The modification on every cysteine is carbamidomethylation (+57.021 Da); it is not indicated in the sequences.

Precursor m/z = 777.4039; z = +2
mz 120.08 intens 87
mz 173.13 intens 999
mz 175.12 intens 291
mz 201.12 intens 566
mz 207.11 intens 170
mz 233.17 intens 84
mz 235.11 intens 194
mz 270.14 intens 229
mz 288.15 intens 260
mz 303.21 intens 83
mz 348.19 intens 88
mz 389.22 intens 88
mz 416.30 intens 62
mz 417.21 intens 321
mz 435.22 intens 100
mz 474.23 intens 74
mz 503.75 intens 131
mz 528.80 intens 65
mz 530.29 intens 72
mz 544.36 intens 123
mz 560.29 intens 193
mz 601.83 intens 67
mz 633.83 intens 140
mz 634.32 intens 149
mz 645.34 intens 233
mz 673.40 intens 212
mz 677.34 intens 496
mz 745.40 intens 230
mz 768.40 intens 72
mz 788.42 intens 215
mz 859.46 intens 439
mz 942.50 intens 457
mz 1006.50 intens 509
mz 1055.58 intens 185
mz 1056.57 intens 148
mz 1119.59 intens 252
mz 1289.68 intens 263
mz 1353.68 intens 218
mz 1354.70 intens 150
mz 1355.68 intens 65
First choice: TVSFIM[Oxidation]ADEQLKR
Reliability: secure
Runners-up: none
Modified residues: oxidation on M6
Chemical formula: C67H112N18O22S
Explained intensity: 96%
Neutral mass: 1552.793 Da
Residues whose order the peaks leave open: T1-V2
Peak annotations: 120.08 Imm-F; 173.13 a2; 175.12 y1; 201.12 b2; 207.11 SF-CO internal; 235.11 SF internal; 270.14 b3-H2O; 288.15 b3; 303.21 y2; 348.19 SFI internal; 416.30 y3; 417.21 b4-H2O; 435.22 b4; 503.75 y8++; 530.29 b5-H2O; 544.36 y4; 560.29 y9++; 601.83 y10-CH4SO++; 633.83 y10++; 634.32 y10++ iso1; 645.34 y11-CH4SO++; 673.40 y5; 677.34 y11++; 745.40 prec-CH4SO++; 768.40 prec-H2O++; 788.42 y6; 859.46 y7; 942.50 y8-CH4SO; 1006.50 y8; 1055.58 y9-CH4SO; 1056.57 y9-CH4SO iso1; 1119.59 y9; 1289.68 y11-CH4SO; 1353.68 y11; 1354.70 y11 iso1; 1355.68 y11 iso2

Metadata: The specimen is from Homo sapiens. Source instrument: Q Exactive.